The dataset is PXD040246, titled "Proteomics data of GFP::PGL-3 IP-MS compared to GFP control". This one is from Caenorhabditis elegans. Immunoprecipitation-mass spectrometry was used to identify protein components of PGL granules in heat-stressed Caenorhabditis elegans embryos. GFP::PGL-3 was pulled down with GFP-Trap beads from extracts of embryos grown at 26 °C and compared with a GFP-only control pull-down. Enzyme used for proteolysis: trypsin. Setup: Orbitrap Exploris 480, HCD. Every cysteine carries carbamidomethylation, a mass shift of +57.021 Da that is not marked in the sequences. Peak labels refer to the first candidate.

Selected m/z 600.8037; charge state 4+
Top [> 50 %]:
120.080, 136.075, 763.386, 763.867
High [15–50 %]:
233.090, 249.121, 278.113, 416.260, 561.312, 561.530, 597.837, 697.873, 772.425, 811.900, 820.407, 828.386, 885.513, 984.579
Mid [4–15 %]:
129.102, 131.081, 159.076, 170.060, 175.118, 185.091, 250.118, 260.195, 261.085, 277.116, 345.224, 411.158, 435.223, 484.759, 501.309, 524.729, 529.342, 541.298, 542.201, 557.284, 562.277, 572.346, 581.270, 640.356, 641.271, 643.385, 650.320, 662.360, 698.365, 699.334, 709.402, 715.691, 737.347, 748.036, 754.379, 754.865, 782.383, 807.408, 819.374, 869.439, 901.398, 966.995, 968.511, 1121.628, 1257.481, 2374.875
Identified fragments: 120.080 is imm F, 131.081 is a2, 159.076 is b2, 175.118 is y1, 435.223 is y7++, 484.759 is y8++, 501.309 is y4, 541.298 is y9++, 572.346 is y5, 597.837 is y10++, 662.360 is y11++, 709.402 is y6, 715.691 is y18+++, 748.036 is y19+++, 869.439 is y7, 968.511 is y8
Best hit: ASPSQKEDSFELIVCHANVIR
Probability correct: 99%
Close rivals: none found
Chemical formula: C103H166N30O34S | Calculated monoisotopic mass: 2399.1903 Da | Precursor mass error: -1.9 ppm | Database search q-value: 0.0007 | Source protein: Serine/threonine-protein phosphatase Pgam5, mitochondrial (pgam-5, Q09422) | Residues: 210-230 | Order taken from the database: A1-S2, S4-F10, N18-I20